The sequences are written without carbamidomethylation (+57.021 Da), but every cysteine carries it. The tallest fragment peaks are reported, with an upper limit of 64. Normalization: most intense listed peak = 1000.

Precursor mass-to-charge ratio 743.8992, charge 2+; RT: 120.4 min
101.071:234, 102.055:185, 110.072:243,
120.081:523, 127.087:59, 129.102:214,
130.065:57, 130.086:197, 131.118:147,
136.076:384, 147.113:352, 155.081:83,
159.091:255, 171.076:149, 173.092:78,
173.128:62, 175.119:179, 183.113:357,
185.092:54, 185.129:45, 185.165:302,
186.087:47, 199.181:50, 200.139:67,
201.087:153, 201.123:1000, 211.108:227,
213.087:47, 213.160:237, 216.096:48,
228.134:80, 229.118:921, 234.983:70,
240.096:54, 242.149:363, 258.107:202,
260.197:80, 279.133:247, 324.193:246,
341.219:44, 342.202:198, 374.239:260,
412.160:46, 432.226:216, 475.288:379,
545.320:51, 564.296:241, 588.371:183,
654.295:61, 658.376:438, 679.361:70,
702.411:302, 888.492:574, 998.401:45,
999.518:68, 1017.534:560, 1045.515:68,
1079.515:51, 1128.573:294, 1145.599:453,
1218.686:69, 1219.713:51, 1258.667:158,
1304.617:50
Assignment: EVIQEWNLTNIK
Confidence: confident
Close rivals: none close
Chemical formula: C67H107N17O21; Calculated mass: 1485.7827 Da; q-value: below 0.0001; From protein: Talin-1 (TLN1, Q9Y490); Protein's organism: Homo sapiens; Observed mass: 1485.784 Da; Order not fixed by the main ion series: E1-V2
Matched peaks:
a2+	201.12
b2+	229.12
y7+	888.49
y8+	1017.53
y9+	1145.60
y4+	475.29
IQ internal	242.15
y1+	147.11
y6+	702.41
VI-CO internal	185.17
y9-NH3+	1128.57
y3+	374.24
immonium W	159.09
b3-H2O+	324.19
y9-H2O++	564.30
VI internal	213.16
immonium Q	101.07
b2-H2O+	211.11
y1-H2O+	129.10
QE internal	258.11
b3+	342.20
y1-NH3+	130.09
a1+	102.06
y5+	588.37
y10+	1258.67
y2+	260.20
NL internal	228.13
y8-H2O+	999.52
NL-CO internal	200.14
QE-H2O internal	240.10
TN internal	216.10
VIQ internal	341.22

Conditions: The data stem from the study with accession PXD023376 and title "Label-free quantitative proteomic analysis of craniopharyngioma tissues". The sample originates from Homo sapiens. Experimental condition: material: tumor tissue; clinical group: papillary craniopharyngioma. Proteins were proteolysed with trypsin. MS/MS on Q Exactive Plus, fragmentation by HCD.